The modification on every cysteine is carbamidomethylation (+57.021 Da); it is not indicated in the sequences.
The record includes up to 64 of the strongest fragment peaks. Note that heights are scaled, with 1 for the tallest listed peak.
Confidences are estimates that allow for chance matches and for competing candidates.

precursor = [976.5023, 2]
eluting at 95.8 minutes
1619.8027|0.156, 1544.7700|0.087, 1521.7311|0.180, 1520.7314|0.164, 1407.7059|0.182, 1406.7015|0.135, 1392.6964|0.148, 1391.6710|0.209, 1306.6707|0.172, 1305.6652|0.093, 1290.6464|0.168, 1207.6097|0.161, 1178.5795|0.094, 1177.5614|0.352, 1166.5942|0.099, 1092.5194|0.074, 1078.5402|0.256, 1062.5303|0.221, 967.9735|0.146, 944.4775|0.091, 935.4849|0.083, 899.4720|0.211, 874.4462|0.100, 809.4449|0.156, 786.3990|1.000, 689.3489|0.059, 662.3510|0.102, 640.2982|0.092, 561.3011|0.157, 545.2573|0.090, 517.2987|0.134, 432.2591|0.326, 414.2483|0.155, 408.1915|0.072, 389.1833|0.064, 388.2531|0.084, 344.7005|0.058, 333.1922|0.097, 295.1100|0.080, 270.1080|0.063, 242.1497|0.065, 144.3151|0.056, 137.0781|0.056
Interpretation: GFKVETLDYLPGDEAGIK
P(correct): 99%
Mods: none
Molecular formula: C89H138N20O29
Monoisotopic mass: 1950.9939 Da
Precursor error: -2.0 ppm
Matched intensity: 65%
Backbone bonds with an ion: 12 of 17
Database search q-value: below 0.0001
Protein: Peptide chain release factor 2 (prfB, A0ABM5M1M1)
Residues: 120-137
Neutral mass: 1950.990 Da
Order not shown by the fragments: G1-F2, G12-D13, A15-K18
Annotated peaks:
1619.8027|0.156 = y15, 1544.7700|0.087 = unassigned, 1521.7311|0.180 = y14 isotope, 1520.7314|0.164 = y14, 1407.7059|0.182 = unassigned, 1406.7015|0.135 = unassigned, 1392.6964|0.148 = unassigned, 1391.6710|0.209 = y13, 1306.6707|0.172 = unassigned, 1305.6652|0.093 = unassigned, 1290.6464|0.168 = y12, 1207.6097|0.161 = unassigned, 1178.5795|0.094 = unassigned, 1177.5614|0.352 = y11, 1166.5942|0.099 = b10, 1092.5194|0.074 = unassigned, 1078.5402|0.256 = unassigned, 1062.5303|0.221 = y10, 967.9735|0.146 = parent-NH3++, 944.4775|0.091 = unassigned, 935.4849|0.083 = unassigned, 899.4720|0.211 = y9, 874.4462|0.100 = y16++, 809.4449|0.156 = unassigned, 786.3990|1.000 = y8, 689.3489|0.059 = y7, 662.3510|0.102 = b6, 640.2982|0.092 = unassigned, 561.3011|0.157 = b5, 545.2573|0.090 = unassigned, 517.2987|0.134 = y5, 432.2591|0.326 = b4, 414.2483|0.155 = b4-H2O, 408.1915|0.072 = unassigned, 389.1833|0.064 = unassigned, 388.2531|0.084 = y4, 344.7005|0.058 = unassigned, 333.1922|0.097 = b3, 295.1100|0.080 = unassigned, 270.1080|0.063 = internal-PGD, 242.1497|0.065 = internal-AGI, 144.3151|0.056 = unassigned, 137.0781|0.056 = unassigned

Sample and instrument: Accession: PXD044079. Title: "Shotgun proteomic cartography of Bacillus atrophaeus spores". Source organism: Bacillus atrophaeus ATCC 9372. Sample details: strain: ATCC 9372; material: spores; extract: SDS-PAGE single band, trypsin digest. The proteins were cleaved with trypsin. Instrument of acquisition: Q Exactive HF.